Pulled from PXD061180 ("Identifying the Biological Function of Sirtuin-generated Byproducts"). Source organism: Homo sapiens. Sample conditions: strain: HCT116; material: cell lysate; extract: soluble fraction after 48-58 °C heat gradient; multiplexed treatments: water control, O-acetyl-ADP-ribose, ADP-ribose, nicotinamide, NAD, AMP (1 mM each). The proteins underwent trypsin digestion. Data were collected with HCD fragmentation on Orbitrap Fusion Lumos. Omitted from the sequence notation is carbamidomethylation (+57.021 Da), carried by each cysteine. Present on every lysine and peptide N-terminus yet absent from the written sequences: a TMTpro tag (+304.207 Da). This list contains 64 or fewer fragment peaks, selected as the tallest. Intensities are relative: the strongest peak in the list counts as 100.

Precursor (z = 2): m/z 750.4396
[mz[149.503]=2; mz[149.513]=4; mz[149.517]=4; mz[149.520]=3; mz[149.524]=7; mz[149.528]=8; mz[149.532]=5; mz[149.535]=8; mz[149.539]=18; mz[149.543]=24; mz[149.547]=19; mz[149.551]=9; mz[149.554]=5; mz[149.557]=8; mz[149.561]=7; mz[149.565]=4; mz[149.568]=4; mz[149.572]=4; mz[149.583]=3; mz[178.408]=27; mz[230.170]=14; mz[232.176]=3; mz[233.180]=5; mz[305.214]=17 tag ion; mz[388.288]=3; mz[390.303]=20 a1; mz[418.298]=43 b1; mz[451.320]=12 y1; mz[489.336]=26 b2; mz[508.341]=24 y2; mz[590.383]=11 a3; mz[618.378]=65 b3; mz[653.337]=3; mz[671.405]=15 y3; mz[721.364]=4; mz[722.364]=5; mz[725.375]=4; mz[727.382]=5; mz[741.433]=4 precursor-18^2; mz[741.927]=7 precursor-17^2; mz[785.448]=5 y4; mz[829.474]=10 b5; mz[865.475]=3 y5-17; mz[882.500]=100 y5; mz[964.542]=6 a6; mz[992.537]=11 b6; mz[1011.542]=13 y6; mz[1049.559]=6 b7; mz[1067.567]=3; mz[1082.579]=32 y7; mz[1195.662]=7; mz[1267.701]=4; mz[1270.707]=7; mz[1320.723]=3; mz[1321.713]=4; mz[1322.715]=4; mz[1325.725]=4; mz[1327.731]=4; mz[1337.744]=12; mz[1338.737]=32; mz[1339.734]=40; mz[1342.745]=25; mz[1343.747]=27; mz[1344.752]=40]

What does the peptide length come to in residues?
It contains 8 residues.

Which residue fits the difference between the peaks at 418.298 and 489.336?
The residue mass of alanine (A) is 71.037, which matches the gap of 71.038.

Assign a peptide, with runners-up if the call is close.
IAEPNYGK
Estimated confidence: 99%